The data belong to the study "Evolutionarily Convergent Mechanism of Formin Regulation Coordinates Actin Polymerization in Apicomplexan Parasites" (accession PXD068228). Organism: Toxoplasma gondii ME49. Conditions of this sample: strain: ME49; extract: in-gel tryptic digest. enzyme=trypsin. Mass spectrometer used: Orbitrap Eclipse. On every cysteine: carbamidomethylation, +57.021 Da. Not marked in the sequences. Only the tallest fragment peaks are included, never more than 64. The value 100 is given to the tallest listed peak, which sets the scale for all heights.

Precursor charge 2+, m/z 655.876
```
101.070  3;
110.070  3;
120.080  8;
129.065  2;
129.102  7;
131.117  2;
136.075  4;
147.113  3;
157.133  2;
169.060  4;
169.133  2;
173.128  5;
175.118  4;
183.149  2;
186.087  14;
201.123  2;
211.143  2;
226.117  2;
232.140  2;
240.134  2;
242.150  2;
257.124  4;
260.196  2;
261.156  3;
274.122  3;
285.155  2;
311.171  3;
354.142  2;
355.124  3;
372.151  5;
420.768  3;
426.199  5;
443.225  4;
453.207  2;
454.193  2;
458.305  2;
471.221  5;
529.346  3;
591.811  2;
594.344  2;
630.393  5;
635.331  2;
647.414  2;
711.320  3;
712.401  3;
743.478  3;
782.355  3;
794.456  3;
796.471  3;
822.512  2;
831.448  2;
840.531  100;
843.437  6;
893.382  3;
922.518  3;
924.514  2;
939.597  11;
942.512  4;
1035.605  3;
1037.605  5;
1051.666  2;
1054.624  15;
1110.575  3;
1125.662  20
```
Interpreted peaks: 175.12: y1, 232.14: y2, 458.31: y4, 529.35: y5, 630.39: y6, 743.48: y7, 840.53: y8, 420.77: y8²⁺, 939.60: y9, 1054.62: y10, 1125.66: y11, 186.09: b2, 257.12: b3, 372.15: b4, 471.22: b5, 822.51: y8-H2O, 1037.61: y10-NH3, 169.06: b2-NH3, 354.14: b4-H2O, 355.12: b4-NH3, 453.21: b5-H2O, 454.19: b5-NH3, 443.23: a5, 183.15: int. PL-CO, 211.14: int. PL, 101.07: immonium Q
What it could be:
* GQADVPLTALLGR (confident, 99%)
PTMs: none; Intensity explained: 66%; Bonds covered: 10 of 12; Protein: Zinc carboxypeptidase, putative (TGME49_253170, S8FDR8); Protein positions: 1457-1469; Taxon: Toxoplasma gondii; Residues the ladder does not order: G1-Q2